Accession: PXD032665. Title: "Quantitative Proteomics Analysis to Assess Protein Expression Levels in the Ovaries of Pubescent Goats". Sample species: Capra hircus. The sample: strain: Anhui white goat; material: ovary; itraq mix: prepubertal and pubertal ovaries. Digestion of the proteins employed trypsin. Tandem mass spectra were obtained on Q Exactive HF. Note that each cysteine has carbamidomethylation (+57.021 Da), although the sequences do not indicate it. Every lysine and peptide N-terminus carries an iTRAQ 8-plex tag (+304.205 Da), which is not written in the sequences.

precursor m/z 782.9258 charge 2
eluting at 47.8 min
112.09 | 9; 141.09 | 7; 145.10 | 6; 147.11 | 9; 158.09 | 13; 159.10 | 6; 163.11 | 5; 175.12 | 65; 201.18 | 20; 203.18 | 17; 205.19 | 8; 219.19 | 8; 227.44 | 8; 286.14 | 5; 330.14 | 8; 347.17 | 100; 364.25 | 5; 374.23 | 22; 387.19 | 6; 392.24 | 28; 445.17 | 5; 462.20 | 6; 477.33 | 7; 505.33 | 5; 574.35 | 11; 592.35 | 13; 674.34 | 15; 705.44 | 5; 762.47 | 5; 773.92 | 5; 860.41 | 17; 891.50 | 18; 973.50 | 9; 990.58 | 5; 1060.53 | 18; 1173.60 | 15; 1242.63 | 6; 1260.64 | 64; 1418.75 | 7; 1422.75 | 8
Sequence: SLSLGEVLDGDR (prob. 99%)
Chemical formula: C59[13C]7H113N18[15N]O24; Calculated monoisotopic mass: 1563.8411 Da; Matched intensity: 66%; Bonds covered: 10 of 11; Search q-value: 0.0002; Precursor neutral mass: 1563.837 Da
Ion assignments:
m/z 175.12: y(1)
m/z 347.17: y(3)
m/z 462.20: y(4)
m/z 674.34: y(6)
m/z 860.41: y(8)
m/z 973.50: y(9)
m/z 1060.53: y(10)
m/z 1173.60: y(11)
m/z 392.24: b(1)
m/z 505.33: b(2)
m/z 592.35: b(3)
m/z 705.44: b(4)
m/z 762.47: b(5)
m/z 891.50: b(6)
m/z 990.58: b(7)
m/z 158.09: y(1)-NH3
m/z 330.14: y(3)-NH3
m/z 445.17: y(4)-NH3
m/z 574.35: b(3)-H2O
m/z 364.25: a(1)
m/z 477.33: a(2)
m/z 773.92: prec-H2O^2+
m/z 286.14: internal-GEV
m/z 387.19: internal-SLGE
m/z 112.09: imm. R-NH3